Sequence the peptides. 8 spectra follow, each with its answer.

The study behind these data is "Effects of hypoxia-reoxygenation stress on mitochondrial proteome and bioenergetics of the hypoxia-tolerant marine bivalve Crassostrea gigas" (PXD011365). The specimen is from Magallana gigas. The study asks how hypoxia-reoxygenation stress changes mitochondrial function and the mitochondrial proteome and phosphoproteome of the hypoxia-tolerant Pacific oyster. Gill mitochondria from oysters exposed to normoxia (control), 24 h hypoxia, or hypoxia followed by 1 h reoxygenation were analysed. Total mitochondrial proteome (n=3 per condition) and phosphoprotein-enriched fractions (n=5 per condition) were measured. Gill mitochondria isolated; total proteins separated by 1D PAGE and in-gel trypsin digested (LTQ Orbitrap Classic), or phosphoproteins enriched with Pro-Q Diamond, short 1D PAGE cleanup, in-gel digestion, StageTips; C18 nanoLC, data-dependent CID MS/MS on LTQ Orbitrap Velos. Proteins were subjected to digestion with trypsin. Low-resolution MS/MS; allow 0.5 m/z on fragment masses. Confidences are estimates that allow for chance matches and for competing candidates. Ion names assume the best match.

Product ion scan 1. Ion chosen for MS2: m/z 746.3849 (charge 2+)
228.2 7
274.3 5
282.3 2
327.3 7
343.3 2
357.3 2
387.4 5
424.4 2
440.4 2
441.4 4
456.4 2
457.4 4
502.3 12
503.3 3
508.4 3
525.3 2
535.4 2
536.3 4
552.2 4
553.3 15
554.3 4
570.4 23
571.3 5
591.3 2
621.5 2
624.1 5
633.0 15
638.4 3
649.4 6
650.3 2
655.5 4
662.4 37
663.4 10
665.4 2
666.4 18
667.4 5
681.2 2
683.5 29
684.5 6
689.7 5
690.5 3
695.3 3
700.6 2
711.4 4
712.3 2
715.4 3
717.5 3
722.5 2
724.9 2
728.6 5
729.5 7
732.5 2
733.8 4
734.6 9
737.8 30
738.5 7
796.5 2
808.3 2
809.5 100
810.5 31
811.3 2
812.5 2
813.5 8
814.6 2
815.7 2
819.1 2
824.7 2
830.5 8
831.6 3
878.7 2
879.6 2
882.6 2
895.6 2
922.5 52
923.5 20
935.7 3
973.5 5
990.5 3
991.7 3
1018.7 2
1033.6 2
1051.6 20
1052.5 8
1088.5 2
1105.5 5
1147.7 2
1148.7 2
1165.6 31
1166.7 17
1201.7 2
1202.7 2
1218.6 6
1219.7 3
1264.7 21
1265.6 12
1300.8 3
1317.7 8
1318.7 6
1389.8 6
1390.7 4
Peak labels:
228.2  b_2
274.3  y_2
327.3  b_3
387.4  y_3
441.4  b_4
502.3  y_4
503.3  y_4 13C
553.3  b_5-NH3
554.3  b_5-NH3 13C
570.4  b_5
571.3  b_5 13C
633.0  y_10^2
655.5  a_6
662.4  y_5
663.4  y_5 13C
665.4  b_6-H2O
666.4  b_6-NH3
667.4  b_6-NH3 13C
683.5  b_6
684.5  b_6 13C
737.8  precursor-H2O^2
809.5  y_6
810.5  y_6 13C
812.5  b_7-H2O
813.5  b_7-NH3
814.6  b_7-NH3 13C
830.5  b_7
831.6  b_7 13C
922.5  y_7
923.5  y_7 13C
973.5  b_8-NH3
990.5  b_8
1033.6  y_8-H2O
1051.6  y_8
1052.5  y_8 13C
1088.5  b_9-NH3
1105.5  b_9
1147.7  y_9-H2O
1165.6  y_9
1166.7  y_9 13C
1218.6  b_10
1219.7  b_10 13C
1264.7  y_10
1265.6  y_10 13C
1317.7  b_11
1318.7  b_11 13C
Putative peptide: INVNEIFC[+57.0215]DLVR - 0.99
Modifications: carbamidomethylation on C8

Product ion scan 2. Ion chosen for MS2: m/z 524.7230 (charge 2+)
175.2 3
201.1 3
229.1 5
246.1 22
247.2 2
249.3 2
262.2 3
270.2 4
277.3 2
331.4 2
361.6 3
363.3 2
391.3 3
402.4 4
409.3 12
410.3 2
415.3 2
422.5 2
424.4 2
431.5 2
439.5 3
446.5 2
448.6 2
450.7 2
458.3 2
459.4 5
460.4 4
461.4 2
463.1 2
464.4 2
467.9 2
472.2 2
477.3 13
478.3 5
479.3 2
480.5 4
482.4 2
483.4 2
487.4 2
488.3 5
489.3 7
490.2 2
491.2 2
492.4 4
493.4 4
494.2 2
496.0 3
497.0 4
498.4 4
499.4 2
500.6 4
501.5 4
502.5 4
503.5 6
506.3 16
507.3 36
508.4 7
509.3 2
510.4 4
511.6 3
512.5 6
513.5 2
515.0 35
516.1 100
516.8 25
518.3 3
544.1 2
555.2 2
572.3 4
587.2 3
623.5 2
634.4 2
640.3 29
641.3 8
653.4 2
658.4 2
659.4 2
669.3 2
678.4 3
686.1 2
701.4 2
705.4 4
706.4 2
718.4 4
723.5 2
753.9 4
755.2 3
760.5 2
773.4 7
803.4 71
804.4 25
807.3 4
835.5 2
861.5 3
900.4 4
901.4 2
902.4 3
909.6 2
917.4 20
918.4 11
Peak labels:
229.1  b_2-NH3
246.1  b_2
262.2  y_2
363.3  y_3
409.3  b_3
410.3  b_3 13C
477.3  y_4
478.3  y_4 13C
516.1  precursor-H2O^2
555.2  b_4-NH3
572.3  b_4
640.3  y_5
641.3  y_5 13C
669.3  b_5-NH3
803.4  y_6
804.4  y_6 13C
900.4  y_7-NH3
901.4  y_7-NH3 13C
902.4  b_7
917.4  y_7
918.4  y_7 13C
Putative peptide: MNYYNTDK - 0.99
Modifications: none

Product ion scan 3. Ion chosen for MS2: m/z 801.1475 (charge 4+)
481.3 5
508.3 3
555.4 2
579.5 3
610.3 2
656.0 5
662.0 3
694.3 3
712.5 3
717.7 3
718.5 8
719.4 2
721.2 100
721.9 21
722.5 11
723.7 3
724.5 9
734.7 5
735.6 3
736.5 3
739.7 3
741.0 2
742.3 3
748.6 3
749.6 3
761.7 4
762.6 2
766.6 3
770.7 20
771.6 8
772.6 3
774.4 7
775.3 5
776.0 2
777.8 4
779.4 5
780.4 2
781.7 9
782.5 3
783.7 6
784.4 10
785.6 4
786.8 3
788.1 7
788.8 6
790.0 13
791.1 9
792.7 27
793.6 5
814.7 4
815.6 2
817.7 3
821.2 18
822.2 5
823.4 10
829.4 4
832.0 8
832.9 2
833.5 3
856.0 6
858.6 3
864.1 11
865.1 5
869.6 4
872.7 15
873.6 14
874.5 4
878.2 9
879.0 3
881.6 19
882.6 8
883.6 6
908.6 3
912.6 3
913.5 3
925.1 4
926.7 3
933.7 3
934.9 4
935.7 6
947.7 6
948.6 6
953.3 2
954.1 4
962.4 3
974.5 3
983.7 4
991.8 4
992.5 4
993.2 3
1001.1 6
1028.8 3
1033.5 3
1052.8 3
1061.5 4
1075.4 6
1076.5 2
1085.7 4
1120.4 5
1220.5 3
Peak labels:
555.4  b_5
718.5  b_6
719.4  b_6 13C
721.2  y_13^2
724.5  b_13^2
770.7  y_14^2
781.7  b_14^2
821.2  y_15^2
833.5  b_7
878.2  y_16^2
881.6  b_16^2
962.4  b_8
1033.5  b_9
Putative peptide: KSEPIYDEAGENNNTVPSVRPPVYTEPAK - 0.99
Modifications: none

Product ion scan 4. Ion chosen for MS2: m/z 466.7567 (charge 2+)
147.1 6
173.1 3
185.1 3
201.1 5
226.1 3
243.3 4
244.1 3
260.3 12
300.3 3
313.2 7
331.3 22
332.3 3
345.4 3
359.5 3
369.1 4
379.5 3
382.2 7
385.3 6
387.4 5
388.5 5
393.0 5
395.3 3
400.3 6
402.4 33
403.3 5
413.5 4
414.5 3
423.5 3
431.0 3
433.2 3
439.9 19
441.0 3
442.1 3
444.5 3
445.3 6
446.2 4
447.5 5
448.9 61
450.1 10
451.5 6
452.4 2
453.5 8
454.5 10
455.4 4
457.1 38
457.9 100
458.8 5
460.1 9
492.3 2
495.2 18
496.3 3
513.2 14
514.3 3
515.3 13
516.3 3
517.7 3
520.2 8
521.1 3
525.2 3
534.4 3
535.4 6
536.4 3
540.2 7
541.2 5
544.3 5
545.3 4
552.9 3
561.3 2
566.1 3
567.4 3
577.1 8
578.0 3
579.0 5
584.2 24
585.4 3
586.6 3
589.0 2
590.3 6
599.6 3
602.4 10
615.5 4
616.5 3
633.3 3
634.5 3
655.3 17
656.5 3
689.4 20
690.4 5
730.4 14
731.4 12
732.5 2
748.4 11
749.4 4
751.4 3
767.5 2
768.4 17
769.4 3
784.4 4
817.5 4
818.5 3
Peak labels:
147.1  y_1
243.3  y_2-NH3
260.3  y_2
313.2  b_3-H2O
331.3  y_3
385.3  y_4-NH3
402.4  y_4
403.3  y_4 13C
457.9  precursor-H2O^2
513.2  b_5-H2O
515.3  y_5
516.3  y_5 13C
602.4  b_6 or y_6
655.3  b_7-H2O
656.5  b_7-H2O 13C
689.4  y_7
690.4  y_7 13C
768.4  b_8-H2O
Putative peptide: ENSSLAALK - 0.99
Modifications: none

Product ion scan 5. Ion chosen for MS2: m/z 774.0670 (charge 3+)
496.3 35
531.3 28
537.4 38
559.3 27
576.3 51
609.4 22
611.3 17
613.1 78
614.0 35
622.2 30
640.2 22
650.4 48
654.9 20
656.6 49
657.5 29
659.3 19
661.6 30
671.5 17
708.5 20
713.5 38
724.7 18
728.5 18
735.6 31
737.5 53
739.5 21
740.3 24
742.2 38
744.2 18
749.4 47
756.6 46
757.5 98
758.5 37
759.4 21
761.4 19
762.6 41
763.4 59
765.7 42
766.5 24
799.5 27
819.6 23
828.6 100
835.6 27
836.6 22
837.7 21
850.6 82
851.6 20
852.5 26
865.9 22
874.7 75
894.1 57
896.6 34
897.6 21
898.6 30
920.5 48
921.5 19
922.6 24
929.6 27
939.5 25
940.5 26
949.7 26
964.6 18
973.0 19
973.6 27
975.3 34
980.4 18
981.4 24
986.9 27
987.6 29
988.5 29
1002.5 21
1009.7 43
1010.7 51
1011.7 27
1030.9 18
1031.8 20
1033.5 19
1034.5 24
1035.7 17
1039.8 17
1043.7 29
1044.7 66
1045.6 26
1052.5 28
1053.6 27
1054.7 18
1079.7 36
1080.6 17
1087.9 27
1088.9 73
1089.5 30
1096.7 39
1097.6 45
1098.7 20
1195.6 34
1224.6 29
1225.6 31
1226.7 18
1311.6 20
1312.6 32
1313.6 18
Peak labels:
613.1  y_11^2
650.4  y_6
656.6  y_12^2
737.5  y_7
852.5  y_8
896.6  b_8
897.6  b_8 13C
980.4  y_9
986.9  b_18^2
1009.7  b_9
1096.7  y_20^2 or b_10
1224.6  y_11
1311.6  y_12
Putative peptide: KVELIEAIISPFQDSSDVDSK - 0.99
Modifications: none

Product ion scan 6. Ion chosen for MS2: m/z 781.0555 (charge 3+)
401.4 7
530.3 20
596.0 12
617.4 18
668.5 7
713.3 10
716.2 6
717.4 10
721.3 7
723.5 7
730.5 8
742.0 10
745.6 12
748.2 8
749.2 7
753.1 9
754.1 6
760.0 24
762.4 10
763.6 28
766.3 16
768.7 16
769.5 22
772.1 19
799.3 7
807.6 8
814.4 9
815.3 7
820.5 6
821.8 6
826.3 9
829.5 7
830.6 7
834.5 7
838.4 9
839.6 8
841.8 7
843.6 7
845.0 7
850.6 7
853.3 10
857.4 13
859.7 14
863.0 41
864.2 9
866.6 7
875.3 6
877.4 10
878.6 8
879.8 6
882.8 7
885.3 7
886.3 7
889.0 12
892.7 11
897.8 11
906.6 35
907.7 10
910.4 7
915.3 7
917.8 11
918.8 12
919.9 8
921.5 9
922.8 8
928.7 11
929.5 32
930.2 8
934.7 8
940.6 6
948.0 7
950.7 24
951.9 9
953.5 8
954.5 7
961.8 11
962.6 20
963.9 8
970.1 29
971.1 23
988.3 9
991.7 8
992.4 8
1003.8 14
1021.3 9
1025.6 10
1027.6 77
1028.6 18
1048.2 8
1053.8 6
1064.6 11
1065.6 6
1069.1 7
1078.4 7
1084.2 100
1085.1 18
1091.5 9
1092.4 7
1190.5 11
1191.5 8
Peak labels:
401.4  y_3
530.3  y_4
596.0  b_11^2
617.4  y_5
717.4  b_7-H2O
730.5  y_6
742.0  b_13^2
863.0  b_15^2
906.6  b_16^2
992.4  b_9
1027.6  b_18^2
1048.2  y_18^2
1084.2  b_19^2
1091.5  b_10
1092.4  b_10 13C
1190.5  b_11
1191.5  b_11 13C
Putative peptide: VFDANSTQEVVYEEISELIR - 0.99
Modifications: none | Taxon: Magallana gigas

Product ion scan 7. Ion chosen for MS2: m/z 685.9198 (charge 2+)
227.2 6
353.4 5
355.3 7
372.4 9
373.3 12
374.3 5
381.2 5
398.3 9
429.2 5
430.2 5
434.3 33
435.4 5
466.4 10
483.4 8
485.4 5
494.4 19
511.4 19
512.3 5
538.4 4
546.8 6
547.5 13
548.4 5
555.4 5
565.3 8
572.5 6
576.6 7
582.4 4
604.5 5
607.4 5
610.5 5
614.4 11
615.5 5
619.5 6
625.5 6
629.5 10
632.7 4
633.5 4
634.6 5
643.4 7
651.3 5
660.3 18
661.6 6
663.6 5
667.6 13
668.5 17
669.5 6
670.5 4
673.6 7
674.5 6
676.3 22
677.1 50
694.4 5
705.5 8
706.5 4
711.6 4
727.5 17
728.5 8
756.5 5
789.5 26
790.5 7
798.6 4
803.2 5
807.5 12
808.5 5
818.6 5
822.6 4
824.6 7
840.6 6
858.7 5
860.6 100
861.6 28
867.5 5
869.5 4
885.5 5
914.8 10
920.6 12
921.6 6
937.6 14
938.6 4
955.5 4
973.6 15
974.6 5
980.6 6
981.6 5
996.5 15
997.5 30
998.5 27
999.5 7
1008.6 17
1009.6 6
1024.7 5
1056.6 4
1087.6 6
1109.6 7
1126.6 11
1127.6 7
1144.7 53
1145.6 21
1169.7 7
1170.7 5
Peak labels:
227.2  b_2
381.2  b_4-NH3
398.3  b_4
434.3  y_4
435.4  y_4 13C
483.4  a_5
494.4  b_5-NH3
511.4  b_5
512.3  b_5 13C
547.5  y_5
548.4  y_5 13C
565.3  b_6-NH3
582.4  b_6
629.5  y_12^2
643.4  y_6-NH3
677.1  precursor-H2O^2
694.4  b_7-NH3
711.6  b_7
789.5  y_7
790.5  y_7 13C
807.5  b_8-NH3
808.5  b_8-NH3 13C
824.6  b_8
860.6  y_8
861.6  y_8 13C
920.6  b_9-NH3
921.6  b_9-NH3 13C
937.6  b_9
938.6  b_9 13C
973.6  y_9
974.6  y_9 13C
1024.7  b_10
1087.6  y_10
1126.6  y_11-H2O
1144.7  y_11
1145.6  y_11 13C
Putative peptide: LLGNIAELLSVTK - 0.90
Modifications: none

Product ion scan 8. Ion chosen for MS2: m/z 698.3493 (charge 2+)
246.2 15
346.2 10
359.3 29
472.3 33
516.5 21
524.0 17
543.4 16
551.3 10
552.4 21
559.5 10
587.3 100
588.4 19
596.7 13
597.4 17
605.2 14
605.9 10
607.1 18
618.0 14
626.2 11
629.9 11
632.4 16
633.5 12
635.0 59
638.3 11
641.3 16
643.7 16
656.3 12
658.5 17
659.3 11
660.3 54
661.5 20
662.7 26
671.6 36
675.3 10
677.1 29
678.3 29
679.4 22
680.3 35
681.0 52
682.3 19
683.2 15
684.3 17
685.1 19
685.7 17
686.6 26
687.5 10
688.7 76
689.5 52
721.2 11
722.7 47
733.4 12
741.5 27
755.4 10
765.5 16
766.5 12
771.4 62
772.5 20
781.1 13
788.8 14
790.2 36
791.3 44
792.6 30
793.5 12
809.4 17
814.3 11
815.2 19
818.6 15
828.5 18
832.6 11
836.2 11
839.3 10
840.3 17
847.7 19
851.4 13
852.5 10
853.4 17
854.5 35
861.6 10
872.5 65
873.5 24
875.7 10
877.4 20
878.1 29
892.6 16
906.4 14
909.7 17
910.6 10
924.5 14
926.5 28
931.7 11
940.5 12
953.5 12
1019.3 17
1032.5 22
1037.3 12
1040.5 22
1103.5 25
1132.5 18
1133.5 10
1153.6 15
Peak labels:
246.2  y_2
359.3  y_3
472.3  y_4
552.4  y_10^2
587.3  y_5
588.4  y_5 13C
678.3  b_6-H2O
771.4  y_7
772.5  y_7 13C
791.3  b_7-H2O
872.5  y_8
873.5  y_8 13C
906.4  b_8-H2O
1032.5  y_9
1037.3  b_9
1103.5  y_10
1132.5  b_10-H2O
1133.5  b_10-H2O 13C
Putative peptide: EYAC[+57.0215]TAIDIIAR - 0.99
Modifications: carbamidomethylation on C4